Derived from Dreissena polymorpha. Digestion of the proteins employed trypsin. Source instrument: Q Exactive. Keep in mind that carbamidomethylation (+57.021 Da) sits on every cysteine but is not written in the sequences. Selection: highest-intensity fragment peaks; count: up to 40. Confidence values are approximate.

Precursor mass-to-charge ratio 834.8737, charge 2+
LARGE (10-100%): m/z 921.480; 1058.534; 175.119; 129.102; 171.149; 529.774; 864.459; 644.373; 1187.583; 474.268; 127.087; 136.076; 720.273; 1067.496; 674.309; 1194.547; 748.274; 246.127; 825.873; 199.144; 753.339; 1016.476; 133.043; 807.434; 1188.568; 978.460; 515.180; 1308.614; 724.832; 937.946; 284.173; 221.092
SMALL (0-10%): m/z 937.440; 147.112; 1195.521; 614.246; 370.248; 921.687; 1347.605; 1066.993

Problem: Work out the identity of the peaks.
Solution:
y1 +R: 175.119
y4 +GLE: 474.268
y6 +GL: 644.373
y7 +Y: 807.434
y8 +G: 864.459
y9 +G: 921.480
y10 +H: 1058.534
y10 2+: 529.774
y11 +E: 1187.583
y12 +C: 1347.605
y12 2+: 674.309
y13 2+ +T: 724.832
y14 2+ +G: 753.339
b2 +YG: 221.092
b6: 748.274
a6: 720.273
p-H2O 2+: 825.873
Imm-C(cam): 133.043
Imm-Y: 136.076

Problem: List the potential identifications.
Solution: YGTCEHGGYGLGLER, probability 0.99